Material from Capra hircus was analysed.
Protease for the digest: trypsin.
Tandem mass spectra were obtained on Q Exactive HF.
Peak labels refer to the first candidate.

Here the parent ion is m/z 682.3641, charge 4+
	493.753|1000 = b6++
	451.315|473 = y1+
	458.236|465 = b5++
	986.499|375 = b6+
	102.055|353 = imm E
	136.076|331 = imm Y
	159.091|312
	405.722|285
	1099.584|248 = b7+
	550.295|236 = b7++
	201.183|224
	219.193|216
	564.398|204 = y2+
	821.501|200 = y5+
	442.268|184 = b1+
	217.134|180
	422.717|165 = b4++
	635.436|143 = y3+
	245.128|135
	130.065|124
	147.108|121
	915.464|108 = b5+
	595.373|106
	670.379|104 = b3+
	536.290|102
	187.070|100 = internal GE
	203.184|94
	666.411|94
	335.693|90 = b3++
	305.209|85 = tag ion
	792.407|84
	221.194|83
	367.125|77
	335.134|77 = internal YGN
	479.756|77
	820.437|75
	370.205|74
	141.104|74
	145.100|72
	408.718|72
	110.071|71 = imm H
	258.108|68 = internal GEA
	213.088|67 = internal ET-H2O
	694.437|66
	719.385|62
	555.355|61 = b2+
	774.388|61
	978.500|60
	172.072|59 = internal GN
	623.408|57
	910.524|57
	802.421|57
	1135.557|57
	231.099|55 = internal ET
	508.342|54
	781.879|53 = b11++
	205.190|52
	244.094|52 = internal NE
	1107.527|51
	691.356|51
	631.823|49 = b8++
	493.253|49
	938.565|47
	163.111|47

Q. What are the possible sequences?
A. [+304.2054]-HIDC[+71.0371]AAIYGNETEIGEALK[+304.2054] - 0.90

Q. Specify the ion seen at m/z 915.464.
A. m/z 915.464 is b5+: the first 5 residues (HIDCA), charge 1+.

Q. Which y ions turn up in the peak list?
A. y1, y2, y3 and y5.